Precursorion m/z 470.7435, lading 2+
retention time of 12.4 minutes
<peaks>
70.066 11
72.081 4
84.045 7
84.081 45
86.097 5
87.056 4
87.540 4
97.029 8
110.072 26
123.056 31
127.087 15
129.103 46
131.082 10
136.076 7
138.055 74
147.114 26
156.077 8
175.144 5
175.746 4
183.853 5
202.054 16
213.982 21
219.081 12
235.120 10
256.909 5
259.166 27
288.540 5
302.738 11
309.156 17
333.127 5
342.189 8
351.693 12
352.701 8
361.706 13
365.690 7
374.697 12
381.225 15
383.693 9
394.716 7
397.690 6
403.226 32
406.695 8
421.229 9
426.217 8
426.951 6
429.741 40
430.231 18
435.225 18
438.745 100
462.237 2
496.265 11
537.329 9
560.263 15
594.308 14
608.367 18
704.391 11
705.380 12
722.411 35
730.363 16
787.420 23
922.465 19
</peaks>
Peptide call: AM(+15.99)NARPHK
Chance of being right: 99%
Cleavages seen: 6 of 7
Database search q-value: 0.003
Order not fixed by the main ion series: P6-H7
Ions assigned: y1 at 147.114, y3 at 381.225, y4 at 537.329, y5 at 608.367, y6 at 722.411, y6(2+) at 361.706, y7(2+) at 435.225, b2 at 219.081, b3 at 333.127, b5 at 560.263, b7(2+) at 397.690, y1-H2O at 129.103, y6-NH3 at 705.380, y7-CH4SO(2+) at 403.226, b5-CH4SO at 496.265, precursor-CH4SO(2+) at 438.745, precursor-NH3(2+) at 462.237, int. NAR at 342.189, Imm-P at 70.066, Imm-K-NH3 at 84.081, Imm-N at 87.056, Imm-H at 110.072

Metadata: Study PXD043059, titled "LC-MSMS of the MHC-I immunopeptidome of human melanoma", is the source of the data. The sample was obtained from Homo sapiens. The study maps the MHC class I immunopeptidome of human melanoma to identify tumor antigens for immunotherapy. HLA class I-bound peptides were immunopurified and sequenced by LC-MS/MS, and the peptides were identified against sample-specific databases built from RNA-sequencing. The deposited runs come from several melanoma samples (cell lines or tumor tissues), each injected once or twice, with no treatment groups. The peptides went into the measurement without being digested by a protease. Instrument of acquisition: orbitrap.